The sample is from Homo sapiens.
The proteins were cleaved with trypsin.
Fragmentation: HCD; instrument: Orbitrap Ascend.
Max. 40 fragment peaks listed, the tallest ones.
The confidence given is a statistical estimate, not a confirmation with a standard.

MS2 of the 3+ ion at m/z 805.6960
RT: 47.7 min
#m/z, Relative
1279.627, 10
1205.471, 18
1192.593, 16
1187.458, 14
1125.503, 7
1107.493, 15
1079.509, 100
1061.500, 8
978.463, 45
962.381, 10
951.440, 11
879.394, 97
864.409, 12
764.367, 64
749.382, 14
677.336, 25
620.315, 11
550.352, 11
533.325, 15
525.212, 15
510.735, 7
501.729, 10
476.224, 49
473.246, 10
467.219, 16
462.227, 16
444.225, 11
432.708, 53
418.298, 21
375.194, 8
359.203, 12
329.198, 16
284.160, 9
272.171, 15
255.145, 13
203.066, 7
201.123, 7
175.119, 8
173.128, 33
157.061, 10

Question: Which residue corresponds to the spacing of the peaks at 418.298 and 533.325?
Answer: The separation is 115.027, consistent with aspartate (D) at residue mass 115.027.

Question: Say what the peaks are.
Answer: SI-28 internal 173.128 | y_1 175.119 | SI internal 201.123 | DS internal 203.066 | y_2-17 255.145 | y_2 272.171 | y_3 359.203 | b_1 418.298 | y_4 473.246 | b_2 533.325 | y_5 620.315 | y_6 677.336 | b_4-98 749.382 | y_7 764.367 | b_5-98 864.409 | y_8 879.394 | b_6-98 951.440 | b_5 962.381 | y_9 978.463 | y_10-18 1061.500 | y_10 1079.509 | b_8-98 1125.503 | y_11 1192.593 | b_8-18 1205.471 | y_12 1279.627

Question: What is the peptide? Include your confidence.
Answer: [TMTpro]-LDS[Phospho]M[Oxidation]DSSSITVDSGFNSPR
ID confidence: 0.99

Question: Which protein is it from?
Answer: Storkhead-box protein 2 (STOX2, Q9P2F5), residues 844 to 862.

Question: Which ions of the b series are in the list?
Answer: b1, b2 and b5.

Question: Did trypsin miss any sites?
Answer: Zero.